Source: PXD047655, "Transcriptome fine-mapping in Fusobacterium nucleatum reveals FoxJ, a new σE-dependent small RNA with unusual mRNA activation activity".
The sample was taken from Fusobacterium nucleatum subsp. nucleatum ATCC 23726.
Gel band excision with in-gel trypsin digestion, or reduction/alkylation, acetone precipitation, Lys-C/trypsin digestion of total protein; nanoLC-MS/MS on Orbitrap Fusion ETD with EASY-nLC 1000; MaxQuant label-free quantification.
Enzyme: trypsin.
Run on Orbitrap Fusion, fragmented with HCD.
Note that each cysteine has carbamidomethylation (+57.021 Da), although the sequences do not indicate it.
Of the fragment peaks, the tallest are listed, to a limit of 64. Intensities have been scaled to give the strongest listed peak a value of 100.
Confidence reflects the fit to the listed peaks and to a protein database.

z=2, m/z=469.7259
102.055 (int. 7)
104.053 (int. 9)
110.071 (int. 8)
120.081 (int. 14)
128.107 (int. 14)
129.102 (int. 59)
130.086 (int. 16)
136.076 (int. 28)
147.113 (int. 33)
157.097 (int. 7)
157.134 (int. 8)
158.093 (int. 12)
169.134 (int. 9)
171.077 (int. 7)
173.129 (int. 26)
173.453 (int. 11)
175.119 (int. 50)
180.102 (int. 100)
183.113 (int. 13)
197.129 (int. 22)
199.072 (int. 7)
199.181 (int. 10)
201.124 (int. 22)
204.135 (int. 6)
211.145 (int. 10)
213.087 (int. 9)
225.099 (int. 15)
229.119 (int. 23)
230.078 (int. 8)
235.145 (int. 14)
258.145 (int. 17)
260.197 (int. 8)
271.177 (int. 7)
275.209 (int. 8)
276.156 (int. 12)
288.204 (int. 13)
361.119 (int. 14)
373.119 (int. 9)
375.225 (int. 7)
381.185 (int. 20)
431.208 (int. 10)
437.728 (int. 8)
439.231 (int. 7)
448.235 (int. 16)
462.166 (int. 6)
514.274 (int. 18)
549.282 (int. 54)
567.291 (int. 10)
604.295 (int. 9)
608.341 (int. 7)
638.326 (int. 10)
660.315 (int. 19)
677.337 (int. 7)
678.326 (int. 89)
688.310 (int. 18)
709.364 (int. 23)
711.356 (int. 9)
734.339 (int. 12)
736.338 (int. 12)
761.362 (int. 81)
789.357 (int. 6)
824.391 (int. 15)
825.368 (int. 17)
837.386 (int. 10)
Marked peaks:
ion	m/z
y1	175.12
y2	288.20
y3	448.24
y4	549.28
y5	678.33
y6	825.37
y1-NH3	158.09
y2-NH3	271.18
y3-NH3	431.21
y5-H2O	660.32
y6-CH4SO	761.36
b2-CH4SO	197.13
p-CH4SO++	437.73
immonium E	102.06
immonium M	104.05
Hits: {"IM[+15.9949]ETCLR": "confident, 99%"}
Formula: C37H67N11O13S2; Precursor error: +1.2 ppm; Protein match: HMGL-like protein (oadA, D5RB19); Residues: 6-12; Precursor neutral mass: 937.437 Da; Order taken from the database: none